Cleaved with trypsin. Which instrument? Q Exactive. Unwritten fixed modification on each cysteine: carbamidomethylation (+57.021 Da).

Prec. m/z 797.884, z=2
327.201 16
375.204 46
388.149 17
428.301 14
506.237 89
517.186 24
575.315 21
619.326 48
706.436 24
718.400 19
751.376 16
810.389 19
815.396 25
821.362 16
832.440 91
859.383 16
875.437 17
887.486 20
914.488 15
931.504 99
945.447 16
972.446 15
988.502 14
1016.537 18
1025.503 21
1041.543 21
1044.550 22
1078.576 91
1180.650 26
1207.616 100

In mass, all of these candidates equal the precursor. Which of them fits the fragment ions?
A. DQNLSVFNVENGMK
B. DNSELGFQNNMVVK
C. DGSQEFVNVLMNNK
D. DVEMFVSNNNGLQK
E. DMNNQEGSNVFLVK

Option: C; peptide: DGSQEFVNVLMNNK. Totals of matched b and y ions: 1 for A, 2 for B, 10 for C, 0 for D and 0 for E.

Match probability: 0.99
Fragment ions: y3 = 375.204, y4 = 506.237, y5 = 619.326, y6 = 718.400, y7 = 832.440, y8 = 931.504, y9 = 1078.576, y10 = 1207.616, b4 = 388.149, b5 = 517.186, y7-NH3 = 815.396, y8-NH3 = 914.488, int NVL = 327.201